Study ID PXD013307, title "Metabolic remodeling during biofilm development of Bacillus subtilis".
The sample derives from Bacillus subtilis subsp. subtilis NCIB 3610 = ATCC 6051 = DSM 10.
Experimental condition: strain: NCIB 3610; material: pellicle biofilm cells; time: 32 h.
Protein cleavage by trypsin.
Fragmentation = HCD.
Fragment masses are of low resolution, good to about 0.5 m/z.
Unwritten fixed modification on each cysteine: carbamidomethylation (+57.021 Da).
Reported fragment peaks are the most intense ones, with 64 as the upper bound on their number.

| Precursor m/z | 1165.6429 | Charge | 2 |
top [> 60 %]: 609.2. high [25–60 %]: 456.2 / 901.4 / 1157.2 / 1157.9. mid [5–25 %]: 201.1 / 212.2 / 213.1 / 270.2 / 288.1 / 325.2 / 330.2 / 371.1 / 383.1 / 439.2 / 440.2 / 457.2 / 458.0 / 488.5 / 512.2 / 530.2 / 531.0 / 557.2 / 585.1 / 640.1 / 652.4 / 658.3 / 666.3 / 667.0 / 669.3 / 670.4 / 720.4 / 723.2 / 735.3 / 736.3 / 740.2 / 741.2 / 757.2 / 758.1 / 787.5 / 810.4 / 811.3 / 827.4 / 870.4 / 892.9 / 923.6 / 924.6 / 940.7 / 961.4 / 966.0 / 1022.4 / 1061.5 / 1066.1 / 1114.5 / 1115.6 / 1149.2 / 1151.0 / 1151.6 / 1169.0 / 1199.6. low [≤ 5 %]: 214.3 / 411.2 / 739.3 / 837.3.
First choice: SLSLEQVLEDYIISAGRPALR (confidence 0.99)
Modifications: none
Precursor error: +3.0 ppm
Share of listed intensity explained: 57%
Backbone bonds with an ion: 10 of 20
Species: Bacillus subtilis
Observed mass: 2329.271 Da
Order not fixed by the main ion series: S1-L2, S3-E5, Y11-I13, S14-A15, G16-R17, P18-R21
Assigned peaks:
201.1 b2
270.2 b3-H2O or y2-H2O
288.1 b3 or y2
383.1 b4-H2O
439.2 y4-NH3
456.2 y4
457.2 y4 iso1
512.2 b5-H2O
530.2 b5
609.2 y11 2+
640.1 b6-H2O
652.4 y6-NH3
658.3 b6
666.3 y12 2+
669.3 y6
739.3 b7-H2O
740.2 b7-NH3 or y7
757.2 b7
787.5 y14 2+
810.4 y8-NH3
827.4 y8
870.4 b8
901.4 y16 2+
923.6 y9-NH3
924.6 y9-NH3 iso1
1114.5 b10
1115.6 b10 iso1
1199.6 y11-NH3